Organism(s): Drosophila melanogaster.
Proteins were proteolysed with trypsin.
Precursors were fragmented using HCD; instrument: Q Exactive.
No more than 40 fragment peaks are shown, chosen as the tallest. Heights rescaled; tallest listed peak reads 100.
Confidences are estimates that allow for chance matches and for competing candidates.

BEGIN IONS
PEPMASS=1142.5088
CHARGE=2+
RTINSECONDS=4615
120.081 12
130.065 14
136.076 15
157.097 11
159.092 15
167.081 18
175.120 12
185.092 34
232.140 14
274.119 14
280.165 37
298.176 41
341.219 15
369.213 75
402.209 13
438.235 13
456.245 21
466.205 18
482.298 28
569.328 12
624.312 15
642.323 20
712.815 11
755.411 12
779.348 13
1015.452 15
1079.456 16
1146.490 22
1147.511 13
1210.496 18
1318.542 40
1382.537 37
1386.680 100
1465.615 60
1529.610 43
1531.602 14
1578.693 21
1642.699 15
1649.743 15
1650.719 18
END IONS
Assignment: WSPSLAIFGDMGNENAQSM(+15.99)GR, probability 99%
PTMs: oxidation on M19
Formula: C96H146N28O33S2
Precursor mass error: -0.8 ppm
Intensity explained: 68%
Bonds covered: 10 of 20
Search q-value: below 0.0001
Protein: Purple acid phosphatase (Dmel\CG1637, Q9VZ58)
Taxon: Drosophila melanogaster
Order taken from the database: W1-S2, P3-A6, G9-D10, G12-E14, N15-Q17, S18-M19
Peak assignments: y1+ +R 175.120 | y2+ +G 232.140 | y4+ +SM(+15.99) 466.205 | y7+ +NAQ 779.348 | y10+ +GNE 1079.456 | y11+ +M 1210.496 | y13+ +GD 1382.537 | y14+ +F 1529.610 | y15+ +I 1642.699 | b2+ +WS 274.119 | b6+ 642.323 | b7+ +I 755.411 | y4-CH4SO+ 402.209 | y10-CH4SO+ 1015.452 | y11-CH4SO+ 1146.490 | y13-CH4SO+ 1318.542 | y14-CH4SO+ 1465.615 | y15-CH4SO+ 1578.693 | y16-CH4SO+ 1649.743 | b6-H2O+ 624.312 | int PSL-H2O 280.165 | int PSL 298.176 | int PSLA 369.213 | int PSLAI 482.298 | immonium F 120.081 | immonium W 159.092